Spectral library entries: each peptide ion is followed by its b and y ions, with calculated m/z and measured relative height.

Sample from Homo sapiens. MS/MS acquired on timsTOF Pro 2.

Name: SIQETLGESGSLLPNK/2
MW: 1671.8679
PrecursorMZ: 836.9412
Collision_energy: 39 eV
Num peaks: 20
261.156 120 y2
329.182 284 b3
358.208 999 y3
458.225 398 b4
471.293 330 y4
559.272 249 b5
671.409 39 y6
672.356 116 b6
728.430 110 y7
729.378 32 b7
815.462 233 y8
858.420 42 b8
944.505 78 y9
945.452 45 b9
1001.526 116 y10
1114.610 32 y11
1215.658 32 y12
1315.674 87 b13
1344.701 36 y13
1472.759 32 y14

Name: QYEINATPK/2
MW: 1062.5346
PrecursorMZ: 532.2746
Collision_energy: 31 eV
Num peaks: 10
244.166 999 y2
292.129 659 b2
345.213 454 y3
416.250 556 y4
421.172 647 b3
530.293 704 y5
534.256 624 b4
643.377 465 y6
772.420 840 y7
935.483 238 y8

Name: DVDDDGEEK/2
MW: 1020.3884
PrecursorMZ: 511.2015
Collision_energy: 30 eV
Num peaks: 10
215.103 405 b2
276.155 657 y2
330.130 459 b3
405.198 495 y3
462.219 954 y4
560.183 378 b5
577.246 693 y5
692.273 639 y6
807.300 999 y7
906.369 198 y8

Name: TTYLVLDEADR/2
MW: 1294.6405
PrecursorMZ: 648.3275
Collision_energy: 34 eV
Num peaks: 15
203.103 40 b2
290.146 61 y2
361.183 97 y3
366.166 293 b3
479.250 194 b4
490.226 260 y4
578.318 135 b5
605.253 512 y5
691.403 17 b6
718.337 999 y6
806.429 13 b7
817.405 629 y7
930.489 345 y8
1093.552 106 y9
1194.600 21 y10

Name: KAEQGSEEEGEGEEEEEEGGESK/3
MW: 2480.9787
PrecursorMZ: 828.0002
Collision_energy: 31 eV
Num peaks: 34
234.145 133 y2
329.182 510 b3
363.187 112 y3
420.209 255 y4
430.193 693 b8++
477.230 928 y5
494.715 489 b9++
523.225 744 b10++
561.725 612 y10++
587.747 999 b11++
601.294 306 b6
606.273 591 y6
654.757 601 y12++
680.779 428 b13++
719.279 724 y13++
730.337 306 b7
735.316 438 y7
745.300 459 b14++
747.789 438 y14++
809.821 143 b15++
859.379 357 b8
864.358 255 y8
874.342 255 b16++
938.864 438 b17++
988.422 387 b9
993.401 275 y9
1003.385 479 b18++
1031.896 347 b19++
1045.443 112 b10
1077.409 500 y20++
1122.443 224 y10
1124.928 377 b21++
1308.507 265 y12
1360.550 255 b13

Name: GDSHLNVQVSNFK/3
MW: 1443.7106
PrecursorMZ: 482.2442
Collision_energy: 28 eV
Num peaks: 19
294.181 230 y2
297.666 72 y5++
312.640 77 b6++
362.175 161 b7++
397.147 295 b4
408.224 372 y3
426.204 164 b8++
495.256 999 y4
510.231 397 b5
576.276 102 b11++
593.322 59 y10++
594.325 833 y5
624.274 555 b6
636.838 67 y11++
722.383 258 y6
723.342 292 b7
821.452 32 y7
851.401 188 b8
1048.579 62 y9

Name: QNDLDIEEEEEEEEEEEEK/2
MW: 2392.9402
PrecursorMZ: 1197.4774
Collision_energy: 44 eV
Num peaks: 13
243.109 666 b2
358.136 999 b3
405.198 809 y3
471.220 642 b4
534.241 547 y4
586.247 690 b5
663.283 238 y5
792.326 975 y6
828.373 690 b7
921.368 333 y7
957.416 738 b8
1050.411 238 y8
1086.459 238 b9

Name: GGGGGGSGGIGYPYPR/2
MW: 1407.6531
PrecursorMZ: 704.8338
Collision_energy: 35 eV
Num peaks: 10
487.190 999 b8
532.288 366 y4
544.211 450 b9
657.295 466 b10
752.373 483 y6
865.457 682 y7
877.380 200 b12
922.478 483 y8
979.500 516 y9
1066.532 200 y10

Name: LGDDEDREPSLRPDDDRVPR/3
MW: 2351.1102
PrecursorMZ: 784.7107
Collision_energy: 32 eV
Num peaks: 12
485.241 534 y8++
563.292 753 y9++
642.368 643 y5
692.329 315 b12++
711.876 999 y12++
757.395 698 y6
798.368 684 b14++
855.882 301 b15++
913.395 137 b16++
930.380 150 b8
969.475 137 y8
1595.730 137 b14

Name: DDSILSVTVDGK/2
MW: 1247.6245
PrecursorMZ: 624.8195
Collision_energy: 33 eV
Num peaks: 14
204.134 135 y2
231.061 122 b2
318.093 864 b3
319.161 324 y3
418.230 338 y4
431.177 320 b4
519.277 297 y5
544.261 203 b5
618.346 450 y6
631.293 211 b6
705.378 999 y7
818.462 985 y8
931.546 189 y9
1018.578 54 y10